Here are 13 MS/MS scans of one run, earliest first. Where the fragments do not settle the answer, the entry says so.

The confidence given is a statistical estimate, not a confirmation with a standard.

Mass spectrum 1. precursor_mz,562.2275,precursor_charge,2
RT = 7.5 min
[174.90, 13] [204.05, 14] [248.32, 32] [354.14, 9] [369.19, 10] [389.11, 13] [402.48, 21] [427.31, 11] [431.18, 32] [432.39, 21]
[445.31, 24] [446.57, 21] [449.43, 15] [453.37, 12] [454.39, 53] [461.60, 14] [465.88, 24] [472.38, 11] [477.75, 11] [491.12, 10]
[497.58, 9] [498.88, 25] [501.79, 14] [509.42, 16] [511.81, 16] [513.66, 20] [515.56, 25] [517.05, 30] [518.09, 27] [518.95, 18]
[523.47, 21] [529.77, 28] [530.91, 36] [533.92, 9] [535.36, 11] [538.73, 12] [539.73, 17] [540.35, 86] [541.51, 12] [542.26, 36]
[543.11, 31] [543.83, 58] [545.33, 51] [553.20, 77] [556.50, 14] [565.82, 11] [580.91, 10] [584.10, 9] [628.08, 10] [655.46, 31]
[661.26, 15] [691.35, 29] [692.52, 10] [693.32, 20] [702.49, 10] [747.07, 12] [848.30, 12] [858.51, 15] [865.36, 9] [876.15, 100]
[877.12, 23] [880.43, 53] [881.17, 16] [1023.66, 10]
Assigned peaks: 248.32 [y2] | 540.35 [y4] | 655.46 [y5] | 454.39 [y7++] | 511.81 [y8++] | 584.10 [b5] | 553.20 [parent-H2O++] | 541.51 [y4 13C]
Plausible peptides:
#1 TDDHDYETK (moderate, 65%)

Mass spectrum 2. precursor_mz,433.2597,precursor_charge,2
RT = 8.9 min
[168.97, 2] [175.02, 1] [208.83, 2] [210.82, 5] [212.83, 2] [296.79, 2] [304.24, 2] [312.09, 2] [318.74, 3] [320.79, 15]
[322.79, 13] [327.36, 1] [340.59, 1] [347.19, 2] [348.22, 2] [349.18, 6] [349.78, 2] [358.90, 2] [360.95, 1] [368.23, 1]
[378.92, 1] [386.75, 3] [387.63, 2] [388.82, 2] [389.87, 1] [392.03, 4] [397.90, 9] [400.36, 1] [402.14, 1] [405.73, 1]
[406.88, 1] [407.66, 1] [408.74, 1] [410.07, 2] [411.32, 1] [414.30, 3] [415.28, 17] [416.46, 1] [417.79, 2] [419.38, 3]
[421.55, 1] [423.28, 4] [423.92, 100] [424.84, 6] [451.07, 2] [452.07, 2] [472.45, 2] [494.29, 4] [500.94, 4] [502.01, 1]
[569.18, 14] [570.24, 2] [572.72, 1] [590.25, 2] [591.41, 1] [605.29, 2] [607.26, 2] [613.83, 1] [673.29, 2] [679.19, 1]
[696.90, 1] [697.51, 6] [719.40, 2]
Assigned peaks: 569.18 [y5] | 697.51 [y6] | 349.18 [y6++] | 397.90 [y7++] | 590.25 [b6] | 719.40 [b7] | 423.92 [parent-H2O++] | 570.24 [y5 13C]
Plausible peptides:
#1 APKPPVEK (moderate, 80%)

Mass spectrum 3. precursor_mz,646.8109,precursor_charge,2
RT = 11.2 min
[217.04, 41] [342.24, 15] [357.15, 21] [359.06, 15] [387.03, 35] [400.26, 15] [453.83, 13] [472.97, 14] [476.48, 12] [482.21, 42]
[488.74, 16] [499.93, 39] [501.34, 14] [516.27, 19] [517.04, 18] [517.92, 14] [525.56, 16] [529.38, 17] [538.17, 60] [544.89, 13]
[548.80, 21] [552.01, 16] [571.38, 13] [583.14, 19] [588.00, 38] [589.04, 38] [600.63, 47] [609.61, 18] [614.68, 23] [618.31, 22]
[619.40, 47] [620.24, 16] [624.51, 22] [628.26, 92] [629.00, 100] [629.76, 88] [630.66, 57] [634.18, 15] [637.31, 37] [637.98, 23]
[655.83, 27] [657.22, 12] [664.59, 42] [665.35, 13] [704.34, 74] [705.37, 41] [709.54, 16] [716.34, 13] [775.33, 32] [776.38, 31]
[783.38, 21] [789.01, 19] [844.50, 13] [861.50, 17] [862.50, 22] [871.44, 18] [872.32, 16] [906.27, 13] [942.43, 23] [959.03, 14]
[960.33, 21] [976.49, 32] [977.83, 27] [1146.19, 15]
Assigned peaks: none made
Plausible peptides: unidentified

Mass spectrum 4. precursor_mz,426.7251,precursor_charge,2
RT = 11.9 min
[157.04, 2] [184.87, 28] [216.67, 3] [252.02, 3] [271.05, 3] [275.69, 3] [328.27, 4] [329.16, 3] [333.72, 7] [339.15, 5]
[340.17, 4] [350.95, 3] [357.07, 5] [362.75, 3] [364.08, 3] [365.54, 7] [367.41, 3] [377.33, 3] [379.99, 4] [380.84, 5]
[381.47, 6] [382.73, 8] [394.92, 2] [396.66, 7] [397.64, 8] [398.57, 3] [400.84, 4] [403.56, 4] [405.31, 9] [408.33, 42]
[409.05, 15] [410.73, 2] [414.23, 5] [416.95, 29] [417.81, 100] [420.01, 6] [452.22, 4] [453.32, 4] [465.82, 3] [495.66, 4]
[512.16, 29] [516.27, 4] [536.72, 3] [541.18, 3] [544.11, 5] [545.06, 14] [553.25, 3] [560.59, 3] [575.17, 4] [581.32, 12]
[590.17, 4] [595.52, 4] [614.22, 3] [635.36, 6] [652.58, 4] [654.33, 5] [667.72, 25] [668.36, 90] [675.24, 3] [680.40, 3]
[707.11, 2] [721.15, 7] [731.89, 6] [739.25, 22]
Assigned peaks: 452.22 [y4] | 581.32 [y5] | 668.36 [y6] | 739.25 [y7] | 635.36 [b6] | 417.81 [parent-H2O++]
Plausible peptides:
#1 IASEYAAK (moderate, 65%)

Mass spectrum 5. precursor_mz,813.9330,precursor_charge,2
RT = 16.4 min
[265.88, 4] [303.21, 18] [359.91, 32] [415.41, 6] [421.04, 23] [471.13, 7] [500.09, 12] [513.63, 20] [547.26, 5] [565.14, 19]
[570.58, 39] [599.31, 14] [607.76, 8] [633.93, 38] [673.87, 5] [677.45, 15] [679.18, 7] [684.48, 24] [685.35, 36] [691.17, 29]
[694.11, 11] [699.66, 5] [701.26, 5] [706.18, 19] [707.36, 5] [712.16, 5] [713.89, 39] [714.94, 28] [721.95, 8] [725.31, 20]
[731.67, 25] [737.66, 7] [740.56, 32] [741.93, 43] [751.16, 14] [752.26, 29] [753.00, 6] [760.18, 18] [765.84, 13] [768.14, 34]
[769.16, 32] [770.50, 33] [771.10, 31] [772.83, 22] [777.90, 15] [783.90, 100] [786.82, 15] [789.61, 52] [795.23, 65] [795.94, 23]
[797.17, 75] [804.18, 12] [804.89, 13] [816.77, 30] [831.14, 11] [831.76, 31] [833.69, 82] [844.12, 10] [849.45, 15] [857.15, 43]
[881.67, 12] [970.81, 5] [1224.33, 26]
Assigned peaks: none made
Plausible peptides: none found

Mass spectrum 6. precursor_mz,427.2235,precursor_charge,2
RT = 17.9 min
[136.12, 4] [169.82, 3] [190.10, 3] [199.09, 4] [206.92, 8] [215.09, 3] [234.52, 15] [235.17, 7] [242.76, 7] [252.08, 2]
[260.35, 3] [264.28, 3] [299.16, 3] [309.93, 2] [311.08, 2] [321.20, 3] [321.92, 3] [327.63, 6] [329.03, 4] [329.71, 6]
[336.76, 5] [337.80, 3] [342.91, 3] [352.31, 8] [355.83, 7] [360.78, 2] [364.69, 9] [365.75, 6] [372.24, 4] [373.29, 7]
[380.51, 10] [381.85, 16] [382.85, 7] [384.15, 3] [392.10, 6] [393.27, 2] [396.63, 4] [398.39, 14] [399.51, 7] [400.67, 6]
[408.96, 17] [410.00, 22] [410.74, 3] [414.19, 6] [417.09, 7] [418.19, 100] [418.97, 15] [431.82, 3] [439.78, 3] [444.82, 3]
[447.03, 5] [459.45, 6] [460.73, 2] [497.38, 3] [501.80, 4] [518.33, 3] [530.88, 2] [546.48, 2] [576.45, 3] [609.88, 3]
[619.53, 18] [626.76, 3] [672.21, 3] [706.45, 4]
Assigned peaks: none made
Plausible peptides: not identified

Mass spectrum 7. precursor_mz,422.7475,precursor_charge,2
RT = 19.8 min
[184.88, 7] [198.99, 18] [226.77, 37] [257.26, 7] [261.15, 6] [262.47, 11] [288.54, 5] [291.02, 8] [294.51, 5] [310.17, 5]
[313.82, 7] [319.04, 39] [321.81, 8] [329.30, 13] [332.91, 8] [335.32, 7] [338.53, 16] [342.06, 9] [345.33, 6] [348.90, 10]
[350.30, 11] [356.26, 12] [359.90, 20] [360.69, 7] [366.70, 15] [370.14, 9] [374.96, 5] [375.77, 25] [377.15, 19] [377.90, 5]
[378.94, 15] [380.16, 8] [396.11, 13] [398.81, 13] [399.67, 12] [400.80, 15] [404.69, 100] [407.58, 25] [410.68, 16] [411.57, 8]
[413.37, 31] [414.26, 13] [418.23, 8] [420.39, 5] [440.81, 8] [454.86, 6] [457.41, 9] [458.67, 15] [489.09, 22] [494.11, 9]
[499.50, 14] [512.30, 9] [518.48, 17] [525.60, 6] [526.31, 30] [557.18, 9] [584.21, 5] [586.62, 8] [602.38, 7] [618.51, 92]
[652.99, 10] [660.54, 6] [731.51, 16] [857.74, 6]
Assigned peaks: 319.04 [y3] | 418.23 [y4] | 489.09 [y5] | 618.51 [y6] | 731.51 [y7] | 356.26 [b3] | 526.31 [b5] | 198.99 [a2] | 413.37 [parent-H2O++]
Plausible peptides:
#1 IIEAVGSR (high, 90%)
Formula: C36H65N11O12 | Theoretical neutral mass: 843.4814 Da | Bond coverage: 5 of 7 | From protein: Beta-ketoacyl-[acyl-carrier-protein] synthase III (fabH, A0ABQ0E6K3) | Taxon: Desulfovibrio falkowii

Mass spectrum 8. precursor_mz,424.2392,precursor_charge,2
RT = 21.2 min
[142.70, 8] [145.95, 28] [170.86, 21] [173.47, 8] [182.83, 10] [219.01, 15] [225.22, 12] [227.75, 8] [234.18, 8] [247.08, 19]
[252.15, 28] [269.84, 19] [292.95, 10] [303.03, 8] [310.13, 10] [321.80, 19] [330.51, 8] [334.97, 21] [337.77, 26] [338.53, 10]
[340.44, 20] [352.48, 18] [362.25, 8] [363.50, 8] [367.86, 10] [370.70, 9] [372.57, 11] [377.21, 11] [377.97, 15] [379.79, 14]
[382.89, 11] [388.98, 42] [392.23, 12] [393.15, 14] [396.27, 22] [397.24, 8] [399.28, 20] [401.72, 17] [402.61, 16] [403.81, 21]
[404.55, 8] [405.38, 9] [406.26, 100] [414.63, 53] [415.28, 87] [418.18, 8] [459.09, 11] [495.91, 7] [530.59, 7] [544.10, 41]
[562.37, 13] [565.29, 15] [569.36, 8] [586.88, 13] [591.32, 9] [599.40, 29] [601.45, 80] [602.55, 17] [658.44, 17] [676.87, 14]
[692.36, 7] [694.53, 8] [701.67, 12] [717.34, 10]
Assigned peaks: 530.59 [y6] | 601.45 [y7] | 247.08 [b2] | 415.28 [parent-H2O++]
Plausible peptides:
#1 FVAAGGVAR (low, 45%)

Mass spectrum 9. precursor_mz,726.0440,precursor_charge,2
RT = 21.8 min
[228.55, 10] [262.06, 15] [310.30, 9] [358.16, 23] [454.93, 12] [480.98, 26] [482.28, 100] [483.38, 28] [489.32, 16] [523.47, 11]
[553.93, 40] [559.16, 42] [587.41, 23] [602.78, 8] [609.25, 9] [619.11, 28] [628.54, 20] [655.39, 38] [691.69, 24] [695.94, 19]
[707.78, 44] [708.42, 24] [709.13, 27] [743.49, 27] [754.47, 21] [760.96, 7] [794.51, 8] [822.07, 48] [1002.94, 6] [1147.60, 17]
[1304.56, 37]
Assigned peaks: none made
Plausible peptides: none found

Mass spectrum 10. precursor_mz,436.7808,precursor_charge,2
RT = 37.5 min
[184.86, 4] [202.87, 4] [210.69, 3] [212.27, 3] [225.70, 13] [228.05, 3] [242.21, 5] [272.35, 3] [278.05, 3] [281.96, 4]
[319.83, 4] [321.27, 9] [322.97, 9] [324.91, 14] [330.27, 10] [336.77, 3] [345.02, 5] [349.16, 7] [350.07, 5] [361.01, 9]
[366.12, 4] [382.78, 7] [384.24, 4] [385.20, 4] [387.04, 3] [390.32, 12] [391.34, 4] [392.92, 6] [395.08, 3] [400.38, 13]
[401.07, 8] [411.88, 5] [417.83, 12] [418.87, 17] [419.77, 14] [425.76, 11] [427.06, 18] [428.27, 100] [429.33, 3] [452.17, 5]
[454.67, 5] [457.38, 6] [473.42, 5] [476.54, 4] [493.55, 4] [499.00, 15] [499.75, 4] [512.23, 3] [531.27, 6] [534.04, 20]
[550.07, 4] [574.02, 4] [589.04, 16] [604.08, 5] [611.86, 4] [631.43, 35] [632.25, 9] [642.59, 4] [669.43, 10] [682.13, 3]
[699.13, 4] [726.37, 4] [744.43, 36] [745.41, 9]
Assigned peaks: 390.32 [y4] | 631.43 [y7] | 744.43 [y8] | 242.21 [b2] | 669.43 [b7] | 428.27 [parent-H2O++] | 391.34 [y4 13C] | 632.25 [y7 13C] | 745.41 [y8 13C]
Plausible peptides:
#1 KLGLASVGK (high, 85%)
Formula: C39H73N11O11 | Theoretical neutral mass: 871.5491 Da | Bond coverage: 4 of 8 | From protein: MetQ/NlpA family ABC transporter substrate-binding protein (Defa_07750, A0ABQ0E6L2) | Taxon: Desulfovibrio falkowii

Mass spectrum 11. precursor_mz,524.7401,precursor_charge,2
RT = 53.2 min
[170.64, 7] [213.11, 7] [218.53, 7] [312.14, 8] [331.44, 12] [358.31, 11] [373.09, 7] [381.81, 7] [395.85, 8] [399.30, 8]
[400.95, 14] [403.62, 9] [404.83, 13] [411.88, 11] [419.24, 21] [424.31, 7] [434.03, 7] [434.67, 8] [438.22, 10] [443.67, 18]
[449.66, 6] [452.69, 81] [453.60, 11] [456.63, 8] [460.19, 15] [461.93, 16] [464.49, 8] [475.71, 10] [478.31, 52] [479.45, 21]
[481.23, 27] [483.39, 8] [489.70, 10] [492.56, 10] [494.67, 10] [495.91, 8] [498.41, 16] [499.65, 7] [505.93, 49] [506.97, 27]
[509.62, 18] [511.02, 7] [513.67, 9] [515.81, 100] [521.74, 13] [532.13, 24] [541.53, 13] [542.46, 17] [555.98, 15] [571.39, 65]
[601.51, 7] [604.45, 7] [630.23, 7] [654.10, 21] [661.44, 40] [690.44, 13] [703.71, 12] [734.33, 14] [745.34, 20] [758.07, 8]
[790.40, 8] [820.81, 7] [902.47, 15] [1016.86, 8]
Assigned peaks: 419.24 [y3] | 532.13 [y4] | 661.44 [y5] | 331.44 [y5++] | 424.31 [y6++] | 452.69 [y7++] | 630.23 [b6] | 745.34 [b7] | 515.81 [parent-H2O++]
Plausible peptides:
#1 GSGWEIDER (high, 95%)
Formula: C44H65N13O17 | Theoretical neutral mass: 1047.4621 Da | Bond coverage: 6 of 8 | From protein: Nickel-dependent hydrogenase large subunit (Defa_06480, A0ABQ0E623) | Taxon: Desulfovibrio falkowii

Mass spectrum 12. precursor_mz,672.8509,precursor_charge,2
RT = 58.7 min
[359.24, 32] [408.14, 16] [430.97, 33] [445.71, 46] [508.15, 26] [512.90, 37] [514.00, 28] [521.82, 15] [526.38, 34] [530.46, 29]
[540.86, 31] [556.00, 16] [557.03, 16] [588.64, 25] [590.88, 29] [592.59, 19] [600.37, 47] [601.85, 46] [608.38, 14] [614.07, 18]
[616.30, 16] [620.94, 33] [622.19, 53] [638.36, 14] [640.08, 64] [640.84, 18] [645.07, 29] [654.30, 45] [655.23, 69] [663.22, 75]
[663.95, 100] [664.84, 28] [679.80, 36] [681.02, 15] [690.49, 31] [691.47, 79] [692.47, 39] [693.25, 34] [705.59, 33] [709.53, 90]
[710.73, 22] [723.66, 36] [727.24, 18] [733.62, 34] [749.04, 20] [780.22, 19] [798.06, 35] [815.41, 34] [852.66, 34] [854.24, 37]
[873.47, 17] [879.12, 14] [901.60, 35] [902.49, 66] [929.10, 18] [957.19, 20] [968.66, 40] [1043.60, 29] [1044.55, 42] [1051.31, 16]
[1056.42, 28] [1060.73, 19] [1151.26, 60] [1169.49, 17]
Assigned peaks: none made
Plausible peptides: unidentified

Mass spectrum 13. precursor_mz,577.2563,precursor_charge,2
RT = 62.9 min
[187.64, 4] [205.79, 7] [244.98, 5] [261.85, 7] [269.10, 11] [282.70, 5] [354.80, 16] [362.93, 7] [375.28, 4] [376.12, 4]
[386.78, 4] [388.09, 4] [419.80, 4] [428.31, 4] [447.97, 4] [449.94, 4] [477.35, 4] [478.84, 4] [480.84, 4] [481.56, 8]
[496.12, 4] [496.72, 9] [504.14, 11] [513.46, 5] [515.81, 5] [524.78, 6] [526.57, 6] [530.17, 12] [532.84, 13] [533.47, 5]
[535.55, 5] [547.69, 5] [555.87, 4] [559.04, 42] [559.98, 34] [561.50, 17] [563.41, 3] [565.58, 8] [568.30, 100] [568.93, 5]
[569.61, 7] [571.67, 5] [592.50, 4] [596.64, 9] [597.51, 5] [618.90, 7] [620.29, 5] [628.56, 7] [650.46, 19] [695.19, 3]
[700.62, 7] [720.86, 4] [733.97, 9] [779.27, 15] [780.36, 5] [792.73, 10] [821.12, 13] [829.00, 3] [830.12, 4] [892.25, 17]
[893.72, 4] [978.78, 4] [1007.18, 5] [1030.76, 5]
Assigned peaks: none made
Plausible peptides: not identified

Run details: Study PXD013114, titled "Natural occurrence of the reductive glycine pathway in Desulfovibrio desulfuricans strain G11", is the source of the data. The biological source of the sample is Desulfovibrio falkowii. Recorded for this sample: strain: G11 (DSM 7057); material: cells; medium: heterotrophic (acetate/H2/CO2/sulphate); time: late exponential phase. Proteins were digested with trypsin. Spectra were acquired by CID fragmentation; the instrument was LTQ Orbitrap. Fragment m/z values are accurate only to about 0.5.